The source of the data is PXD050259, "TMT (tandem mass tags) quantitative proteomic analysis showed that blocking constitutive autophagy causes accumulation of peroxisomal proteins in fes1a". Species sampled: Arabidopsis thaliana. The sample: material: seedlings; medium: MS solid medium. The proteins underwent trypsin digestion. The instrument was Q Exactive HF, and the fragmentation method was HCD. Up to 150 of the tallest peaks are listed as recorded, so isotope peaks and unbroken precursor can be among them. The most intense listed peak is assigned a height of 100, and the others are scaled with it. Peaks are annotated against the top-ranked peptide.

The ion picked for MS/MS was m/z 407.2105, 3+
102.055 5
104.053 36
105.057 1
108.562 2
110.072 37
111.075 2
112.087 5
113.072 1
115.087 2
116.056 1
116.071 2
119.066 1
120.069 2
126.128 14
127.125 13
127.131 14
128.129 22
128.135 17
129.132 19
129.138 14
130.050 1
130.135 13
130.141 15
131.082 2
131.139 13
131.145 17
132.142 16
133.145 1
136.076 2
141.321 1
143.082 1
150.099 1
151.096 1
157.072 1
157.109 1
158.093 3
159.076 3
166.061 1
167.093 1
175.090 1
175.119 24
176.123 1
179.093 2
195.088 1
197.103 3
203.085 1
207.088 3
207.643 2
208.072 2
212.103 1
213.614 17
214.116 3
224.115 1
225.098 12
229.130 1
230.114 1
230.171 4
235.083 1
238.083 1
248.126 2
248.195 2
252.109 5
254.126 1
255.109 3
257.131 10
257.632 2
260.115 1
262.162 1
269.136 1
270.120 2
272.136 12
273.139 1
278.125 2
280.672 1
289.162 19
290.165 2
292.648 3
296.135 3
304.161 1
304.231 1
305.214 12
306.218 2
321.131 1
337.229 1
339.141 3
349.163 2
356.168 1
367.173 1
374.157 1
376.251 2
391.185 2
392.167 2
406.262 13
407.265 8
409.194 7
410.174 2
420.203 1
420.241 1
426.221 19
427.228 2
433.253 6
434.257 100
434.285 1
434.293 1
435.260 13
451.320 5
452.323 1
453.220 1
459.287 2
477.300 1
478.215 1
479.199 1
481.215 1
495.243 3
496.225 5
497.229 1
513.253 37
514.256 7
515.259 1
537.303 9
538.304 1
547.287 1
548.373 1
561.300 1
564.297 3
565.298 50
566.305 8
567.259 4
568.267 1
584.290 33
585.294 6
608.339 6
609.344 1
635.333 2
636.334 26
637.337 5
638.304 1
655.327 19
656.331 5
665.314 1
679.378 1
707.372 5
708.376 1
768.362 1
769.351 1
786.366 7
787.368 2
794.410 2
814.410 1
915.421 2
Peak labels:
175.119 y1 +R
289.162 y2 +N
426.221 y3 +H
213.614 y3 2+
513.253 y4 +S
257.131 y4 2+
584.290 y5 +A
292.648 y5 2+
655.327 y6 +A
786.366 y7 +M
434.257 b1 +(tmtpro)-E
565.298 b2 +M
636.334 b3 +A
707.372 b4 +A
794.410 b5 +S
157.109 y1-H2O
158.093 y1-NH3
272.136 y2-NH3
409.194 y3-NH3
495.243 y4-H2O
496.225 y4-NH3
248.126 y4-H2O 2+
567.259 y5-NH3
638.304 y6-NH3
768.362 y7-H2O
547.287 b2-H2O
537.303 a2
608.339 a3
679.378 a4
115.087 int AA-CO
131.082 int AS-CO
143.082 int AA
159.076 int AS
175.090 int MA-CO
197.103 int SH-CO
203.085 int MA
207.088 int SH-H2O
212.103 int AAS-H2O
224.115 int HN-CO
225.098 int SH
230.114 int AAS
252.109 int HN
278.125 int ASH-H2O
296.135 int ASH
321.131 int SHN-H2O
339.141 int SHN
367.173 int AASH
102.055 immonium E
104.053 immonium M
110.072 immonium H
112.087 immonium R-NH3
305.214 cleaved tag
126.128 reporter ion
127.125 reporter ion
127.131 reporter ion
128.129 reporter ion
128.135 reporter ion
129.132 reporter ion
129.138 reporter ion
130.135 reporter ion
130.141 reporter ion
131.139 reporter ion
131.145 reporter ion
132.142 reporter ion
133.145 reporter ion
105.057 immonium M iso1
111.075 immonium H iso1
176.123 y1 iso1
214.116 y3 2+ iso1
257.632 y4 2+ iso1
273.139 y2-NH3 iso1
290.165 y2 iso1
306.218 cleaved tag iso1
427.228 y3 iso1
435.260 b1 iso1
497.229 y4-NH3 iso1
514.256 y4 iso1
515.259 y4 iso2
538.304 a2 iso1
566.305 b2 iso1
568.267 y5-NH3 iso1
585.294 y5 iso1
609.344 a3 iso1
637.337 b3 iso1
656.331 y6 iso1
708.376 b4 iso1
787.368 y7 iso1
Possible identities: {"(tmtpro)-EMAASHNR": 0.99}
Modifications: a TMTpro tag on the N-terminus | Monoisotopic mass: 1218.6100 Da | Error: -0.3 ppm | Explained intensity: 88%